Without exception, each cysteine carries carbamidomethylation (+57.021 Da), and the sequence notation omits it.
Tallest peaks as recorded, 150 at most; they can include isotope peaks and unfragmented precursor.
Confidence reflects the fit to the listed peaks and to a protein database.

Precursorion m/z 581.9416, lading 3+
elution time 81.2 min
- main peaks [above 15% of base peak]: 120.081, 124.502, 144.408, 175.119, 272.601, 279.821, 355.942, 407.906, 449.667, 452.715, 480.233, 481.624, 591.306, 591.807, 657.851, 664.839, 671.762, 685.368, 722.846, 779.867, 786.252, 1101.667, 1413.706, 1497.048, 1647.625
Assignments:
m/z 175.12: y1 +R
m/z 685.37: y5
m/z 591.31: y10^2
m/z 664.84: y11^2 +F
m/z 779.87: y13^2 +DD
m/z 120.08: Imm-F
Ranked matches:
1) QGDDFAGRPDLYSFR: 0.90
PTMs: none
Mass error: +1.0 ppm
Intensity explained: 31%
Residues whose order the peaks leave open: Q1-G2, A6-D10, L11-F14

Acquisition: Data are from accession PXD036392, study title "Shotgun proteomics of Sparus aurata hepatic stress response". The origin of the sample is Sparus aurata. The digest was prepared with trypsin. Instrument = Q Exactive.